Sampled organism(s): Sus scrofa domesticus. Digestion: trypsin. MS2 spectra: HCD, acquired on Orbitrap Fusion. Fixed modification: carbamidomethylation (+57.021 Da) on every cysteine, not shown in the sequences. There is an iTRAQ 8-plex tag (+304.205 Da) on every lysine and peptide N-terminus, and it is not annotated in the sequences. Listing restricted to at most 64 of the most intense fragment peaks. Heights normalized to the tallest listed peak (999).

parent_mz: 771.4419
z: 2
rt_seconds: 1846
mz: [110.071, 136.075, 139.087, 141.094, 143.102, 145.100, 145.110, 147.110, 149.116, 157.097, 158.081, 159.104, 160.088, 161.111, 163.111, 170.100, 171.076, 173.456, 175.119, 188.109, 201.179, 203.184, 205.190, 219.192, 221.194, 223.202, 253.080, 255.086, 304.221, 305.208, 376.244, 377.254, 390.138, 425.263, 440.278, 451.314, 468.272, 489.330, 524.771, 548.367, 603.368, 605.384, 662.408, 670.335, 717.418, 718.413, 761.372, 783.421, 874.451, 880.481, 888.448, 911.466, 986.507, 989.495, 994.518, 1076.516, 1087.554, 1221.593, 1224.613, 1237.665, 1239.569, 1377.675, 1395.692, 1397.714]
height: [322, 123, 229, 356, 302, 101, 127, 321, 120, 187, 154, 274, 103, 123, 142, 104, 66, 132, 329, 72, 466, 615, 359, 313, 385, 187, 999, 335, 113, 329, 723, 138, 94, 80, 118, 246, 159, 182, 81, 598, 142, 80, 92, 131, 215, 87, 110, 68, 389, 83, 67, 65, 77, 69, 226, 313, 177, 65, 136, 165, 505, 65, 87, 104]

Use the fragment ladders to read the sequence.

Precursor (2+) at m/z 771.4419: neutral mass 1540.869 Da.

y-ion ladder, read starting at the C-terminus, from H2O plus a proton (19.018):
y1 451.314: +432.296 = K(+304.21)
y2 548.367: +97.053 = P
y3 662.408: +114.041 = N
Beyond the last y ion, up to the whole peptide (MH+): 879.47 = unidentified residues

Beginning at a proton (1.007), read the b ions from the N-terminus:
b1 376.244: +375.237 = A with the terminal +304.21
b2 489.330: +113.086 = L/I
b3 603.368: +114.038 = N
b4 717.418: +114.050 = N
b5 880.481: +163.063 = Y
b6 994.518: +114.037 = N
From the end of the b ladder to the whole peptide (MH+, less water): 529.35 = a gap (could be K(+304.21) + P, in either order)

The spectrum is assigned to AINNYNPK, calculated mass 1540.882 Da. Note that the steps do not separate L from I.

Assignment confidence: 99%
Fragment assignments: 451.314: y1 +K, 548.367: y2 +P, 662.408: y3 +N, 376.244: b1 +A, 489.330: b2 +I, 603.368: b3 +N, 717.418: b4 +N, 880.481: b5 +Y, 994.518: b6 +N, 136.075: immonium Y, 305.208: tag ion